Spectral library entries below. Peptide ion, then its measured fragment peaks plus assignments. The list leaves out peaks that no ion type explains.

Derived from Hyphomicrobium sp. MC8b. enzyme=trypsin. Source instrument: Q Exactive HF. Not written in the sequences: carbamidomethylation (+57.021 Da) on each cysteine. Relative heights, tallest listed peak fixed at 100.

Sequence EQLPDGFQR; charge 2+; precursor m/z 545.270
1) "84.045","24" [immonium E-H2O]
2) "86.097","73" [immonium L/I]
3) "101.071","8" [immonium Q]
4) "102.055","22" [a1]
5) "120.081","13" [immonium F]
6) "175.119","31" [y1]
7) "185.092","3" [int(PD-CO)]
8) "213.087","12" [int(PD)]
9) "240.098","77" [b2-H2O]
10) "241.079","13" [b2-NH3]
11) "258.108","47" [b2]
12) "270.108","8" [int(PDG)]
13) "286.150","11" [y2-NH3]
14) "303.175","4" [y2]
15) "360.177","20" [y6^2+]
16) "417.175","3" [int(PDGF)]
17) "490.238","4" [y4-NH3]
18) "507.268","100" [y4]
19) "605.271","3" [y5-NH3]
20) "622.293","26" [y5]
21) "701.335","4" [y6-H2O]
22) "702.319","10" [y6-NH3]
23) "719.347","89" [y6]
24) "832.425","13" [y7]
Reliability: 99%

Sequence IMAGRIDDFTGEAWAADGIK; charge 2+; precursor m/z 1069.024
1) "147.113","58" [y1]
2) "159.092","84" [immonium W]
3) "217.136","13" [a2]
4) "260.195","14" [y2]
5) "317.218","93" [y3]
6) "432.244","37" [y4]
7) "503.281","18" [y5]
8) "574.314","33" [y6]
9) "757.403","48" [b7]
10) "831.434","15" [y8]
11) "872.427","100" [b8]
12) "1060.015","13" [precursor-H2O^2+]
13) "1265.605","16" [y12]
14) "1306.595","51" [b12]
15) "1377.649","73" [b13]
16) "1535.730","14" [a14]
17) "1563.718","15" [b14]
18) "1820.825","54" [b17]
19) "1821.827","70" [b17 isotope]
20) "1877.862","19" [b18]
Reliability: 99%

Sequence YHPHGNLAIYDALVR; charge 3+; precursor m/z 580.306
1) "136.075","64" [immonium Y]
2) "175.118","53" [y1]
3) "235.118","21" [int(HP)]
4) "257.161","10" [y2-NH3]
5) "273.135","9" [a2]
6) "301.129","51" [b2]
7) "350.134","18" [int(YDA)]
8) "353.655","48" [b6^2+]
9) "406.183","26" [int(PHGN)]
10) "410.200","29" [b7^2+]
11) "458.309","100" [y4]
12) "519.267","22" [int(PHGNL)]
13) "573.336","53" [y5]
14) "590.303","21" [int(PHGNLA)]
15) "706.304","29" [b6]
16) "736.396","82" [y6]
17) "819.383","10" [b7]
18) "849.481","52" [y7]
19) "862.430","6" [a8]
20) "890.422","26" [b8]
21) "920.516","20" [y8]
Reliability: 99%

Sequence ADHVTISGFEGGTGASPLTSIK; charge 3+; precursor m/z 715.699
1) "159.077","18" [a2]
2) "183.149","18" [int(PL-CO)]
3) "198.088","21" [int(GGT-H2O)]
4) "211.144","12" [int(PL)]
5) "216.098","14" [int(GGT)]
6) "237.134","13" [int(HV)]
7) "277.117","15" [int(FE)]
8) "294.182","23" [int(PLT-H2O)]
9) "306.120","25" [b3-H2O]
10) "312.191","19" [int(PLT)]
11) "324.130","100" [b3]
12) "347.229","26" [y3]
13) "395.204","16" [a4]
14) "399.222","18" [int(SPLT)]
15) "423.198","48" [b4]
16) "448.277","45" [y4]
17) "506.238","30" [b5-H2O]
18) "524.248","31" [b5]
19) "619.323","38" [b6-H2O]
20) "637.330","22" [b6]
21) "658.413","82" [y6]
22) "706.348","14" [b7-H2O]
23) "724.362","15" [b7]
24) "745.451","50" [y7]
25) "763.373","32" [b8-H2O]
26) "781.379","33" [b8]
27) "816.485","23" [y8]
28) "873.507","62" [y9]
29) "928.452","26" [b9]
30) "974.545","15" [y10]
31) "1031.575","14" [y11]
32) "1070.593","17" [y12-H2O]
33) "1088.599","20" [y12]
Reliability: 99%

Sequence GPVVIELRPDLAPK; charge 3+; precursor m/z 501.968
1) "127.087","96" [a2]
2) "129.102","42" [y1-H2O]
3) "130.086","14" [y1-NH3]
4) "147.113","32" [y1]
5) "155.081","100" [b2]
6) "169.133","21" [int(PV-CO)]
7) "171.149","13" [int(VV-CO)]
8) "197.129","9" [int(PV)]
9) "199.144","11" [int(VV)]
10) "226.155","46" [a3]
11) "244.165","97" [y2]
12) "254.150","21" [b3]
13) "315.201","9" [y3]
14) "482.271","12" [int(LRPD)]
15) "666.395","10" [y12-H2O^2+]
16) "909.539","12" [y8]
17) "1038.598","13" [y9]
18) "1151.674","10" [y10]
Reliability: 99%

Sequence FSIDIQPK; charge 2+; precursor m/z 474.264
1) "70.066","6" [immonium P]
2) "84.045","2" [immonium Q-NH3]
3) "84.081","4" [immonium K-NH3]
4) "86.097","44" [immonium L/I]
5) "101.071","5" [immonium Q]
6) "120.081","100" [immonium F]
7) "129.102","7" [y1-H2O]
8) "147.113","6" [y1]
9) "173.128","7" [int(SI-CO)]
10) "183.112","1" [int(SI-H2O)]
11) "201.124","11" [int(SI)]
12) "207.113","19" [a2]
13) "217.097","1" [b2-H2O]
14) "226.155","6" [y2-H2O]
15) "229.118","8" [int(ID)]
16) "235.108","6" [b2]
17) "242.149","3" [int(IQ)]
18) "244.166","33" [y2]
19) "316.150","10" [int(SID)]
20) "342.201","1" [int(IDI)]
21) "354.212","6" [y3-H2O]
22) "355.195","8" [y3-NH3]
23) "357.177","1" [int(DIQ)]
24) "429.237","1" [int(SIDI)]
25) "485.305","5" [y4]
26) "600.334","7" [y5]
27) "713.415","1" [y6]
28) "800.452","1" [y7]
Reliability: 99%